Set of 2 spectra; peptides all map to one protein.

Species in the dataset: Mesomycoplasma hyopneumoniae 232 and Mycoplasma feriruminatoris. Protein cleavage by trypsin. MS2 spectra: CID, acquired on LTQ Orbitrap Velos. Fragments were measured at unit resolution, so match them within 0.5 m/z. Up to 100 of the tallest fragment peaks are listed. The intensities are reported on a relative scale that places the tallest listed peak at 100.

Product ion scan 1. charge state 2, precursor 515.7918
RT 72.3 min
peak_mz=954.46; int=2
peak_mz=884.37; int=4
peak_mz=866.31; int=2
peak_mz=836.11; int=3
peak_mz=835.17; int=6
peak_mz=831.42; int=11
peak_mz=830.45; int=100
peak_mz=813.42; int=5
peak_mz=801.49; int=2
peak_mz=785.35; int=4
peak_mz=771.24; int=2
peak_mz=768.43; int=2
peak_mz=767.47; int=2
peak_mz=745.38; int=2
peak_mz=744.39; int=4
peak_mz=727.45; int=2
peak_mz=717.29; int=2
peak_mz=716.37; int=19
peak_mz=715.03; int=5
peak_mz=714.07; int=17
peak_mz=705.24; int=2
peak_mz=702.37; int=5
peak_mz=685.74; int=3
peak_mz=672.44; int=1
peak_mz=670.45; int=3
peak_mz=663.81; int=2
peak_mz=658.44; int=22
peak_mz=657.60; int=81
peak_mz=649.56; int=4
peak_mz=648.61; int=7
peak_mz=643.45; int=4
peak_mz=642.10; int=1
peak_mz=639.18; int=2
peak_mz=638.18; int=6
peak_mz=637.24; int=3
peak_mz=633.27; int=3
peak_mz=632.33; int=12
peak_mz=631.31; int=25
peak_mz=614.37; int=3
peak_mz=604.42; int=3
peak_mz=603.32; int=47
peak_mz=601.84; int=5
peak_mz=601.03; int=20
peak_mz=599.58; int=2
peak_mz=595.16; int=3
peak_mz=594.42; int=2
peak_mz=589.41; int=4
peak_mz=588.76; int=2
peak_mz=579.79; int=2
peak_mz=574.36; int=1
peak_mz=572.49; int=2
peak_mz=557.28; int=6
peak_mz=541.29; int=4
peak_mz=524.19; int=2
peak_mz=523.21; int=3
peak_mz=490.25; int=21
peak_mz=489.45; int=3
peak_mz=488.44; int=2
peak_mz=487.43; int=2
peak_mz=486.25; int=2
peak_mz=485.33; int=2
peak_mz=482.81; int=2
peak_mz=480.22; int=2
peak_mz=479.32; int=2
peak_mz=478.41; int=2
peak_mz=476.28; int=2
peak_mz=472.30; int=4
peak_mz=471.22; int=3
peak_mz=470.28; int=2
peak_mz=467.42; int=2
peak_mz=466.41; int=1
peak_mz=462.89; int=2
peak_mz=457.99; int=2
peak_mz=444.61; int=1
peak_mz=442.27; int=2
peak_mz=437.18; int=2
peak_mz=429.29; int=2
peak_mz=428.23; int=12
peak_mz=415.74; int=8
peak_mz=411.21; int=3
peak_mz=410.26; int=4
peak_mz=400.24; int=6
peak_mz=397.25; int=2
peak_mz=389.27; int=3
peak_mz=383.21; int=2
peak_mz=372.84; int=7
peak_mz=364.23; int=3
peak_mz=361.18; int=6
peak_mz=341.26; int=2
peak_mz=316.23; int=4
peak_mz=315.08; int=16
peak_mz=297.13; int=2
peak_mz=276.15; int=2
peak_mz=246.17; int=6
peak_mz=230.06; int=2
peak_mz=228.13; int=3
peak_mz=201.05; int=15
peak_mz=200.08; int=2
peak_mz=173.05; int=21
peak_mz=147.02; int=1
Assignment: SINLLEDVK
ID confidence: 99%
Assigned peaks:
246.17,y2
361.18,y3
490.25,y4
603.32,y5
716.37,y6
830.45,y7
415.74,y7^2
201.05,b2
315.08,b3
428.23,b4
541.29,b5
670.45,b6
785.35,b7
884.37,b8
228.13,y2-H2O
813.42,y7-NH3
410.26,b4-H2O
523.21,b5-H2O
767.47,b7-H2O
173.05,a2
400.24,a4
429.29,b4+i
604.42,y5+i
717.29,y6+i
831.42,y7+i

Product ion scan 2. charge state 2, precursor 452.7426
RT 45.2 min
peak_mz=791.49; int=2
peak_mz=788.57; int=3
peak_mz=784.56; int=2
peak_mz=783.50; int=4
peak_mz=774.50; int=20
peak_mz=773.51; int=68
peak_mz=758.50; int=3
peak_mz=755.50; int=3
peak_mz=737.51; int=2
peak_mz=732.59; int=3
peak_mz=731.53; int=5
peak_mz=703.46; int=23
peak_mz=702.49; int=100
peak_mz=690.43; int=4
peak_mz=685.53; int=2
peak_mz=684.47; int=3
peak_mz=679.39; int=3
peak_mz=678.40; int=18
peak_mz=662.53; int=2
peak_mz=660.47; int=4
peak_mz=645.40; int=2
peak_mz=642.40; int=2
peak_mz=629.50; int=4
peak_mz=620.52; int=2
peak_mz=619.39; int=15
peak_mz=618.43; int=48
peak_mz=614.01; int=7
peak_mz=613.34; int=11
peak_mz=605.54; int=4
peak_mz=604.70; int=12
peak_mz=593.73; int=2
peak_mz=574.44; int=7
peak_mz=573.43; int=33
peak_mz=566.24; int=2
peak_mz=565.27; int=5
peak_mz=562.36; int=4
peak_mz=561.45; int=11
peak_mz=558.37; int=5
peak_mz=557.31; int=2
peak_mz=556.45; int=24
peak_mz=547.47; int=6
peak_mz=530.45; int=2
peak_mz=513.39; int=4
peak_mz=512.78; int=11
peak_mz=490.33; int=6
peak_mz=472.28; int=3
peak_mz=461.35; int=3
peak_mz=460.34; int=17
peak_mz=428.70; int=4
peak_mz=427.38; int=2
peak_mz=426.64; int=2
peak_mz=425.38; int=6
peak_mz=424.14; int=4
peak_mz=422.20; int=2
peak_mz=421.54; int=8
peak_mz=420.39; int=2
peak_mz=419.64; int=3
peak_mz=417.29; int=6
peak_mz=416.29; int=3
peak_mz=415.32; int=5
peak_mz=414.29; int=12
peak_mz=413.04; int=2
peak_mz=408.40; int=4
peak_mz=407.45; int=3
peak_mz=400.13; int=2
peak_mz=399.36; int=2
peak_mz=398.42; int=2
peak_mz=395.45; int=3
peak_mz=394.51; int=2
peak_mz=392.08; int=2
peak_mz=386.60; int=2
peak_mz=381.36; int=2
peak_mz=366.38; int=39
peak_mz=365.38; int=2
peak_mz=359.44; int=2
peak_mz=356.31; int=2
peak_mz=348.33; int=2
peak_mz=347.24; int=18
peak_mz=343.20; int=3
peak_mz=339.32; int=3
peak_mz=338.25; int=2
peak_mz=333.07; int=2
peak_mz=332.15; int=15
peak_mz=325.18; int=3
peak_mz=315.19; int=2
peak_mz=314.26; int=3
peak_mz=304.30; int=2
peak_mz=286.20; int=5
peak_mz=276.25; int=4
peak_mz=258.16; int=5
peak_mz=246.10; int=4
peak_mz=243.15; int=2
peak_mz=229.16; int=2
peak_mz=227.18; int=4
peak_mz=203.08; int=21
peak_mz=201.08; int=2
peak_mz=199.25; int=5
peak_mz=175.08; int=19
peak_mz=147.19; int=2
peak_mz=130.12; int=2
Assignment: MAELIAEK
ID confidence: 99%
Assigned peaks:
147.19,y1
276.25,y2
347.24,y3
460.34,y4
573.43,y5
702.49,y6
773.51,y7
203.08,b2
332.15,b3
558.37,b5
758.50,b7
130.12,y1-NH3
258.16,y2-H2O
556.45,y5-NH3
684.47,y6-H2O
755.50,y7-H2O
314.26,b3-H2O
175.08,a2
461.35,y4+i
557.31,y5-NH3+i
574.44,y5+i
685.53,y6-H2O+i
703.46,y6+i
774.50,y7+i

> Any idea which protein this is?
Small ribosomal subunit protein uS3 (rpsC, Q601K8, Mesomycoplasma hyopneumoniae).

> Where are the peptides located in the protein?
SINLLEDVK (30-38), MAELIAEK (120-127).

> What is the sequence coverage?
The coverage comes to 17 of 227 residues, or 7%.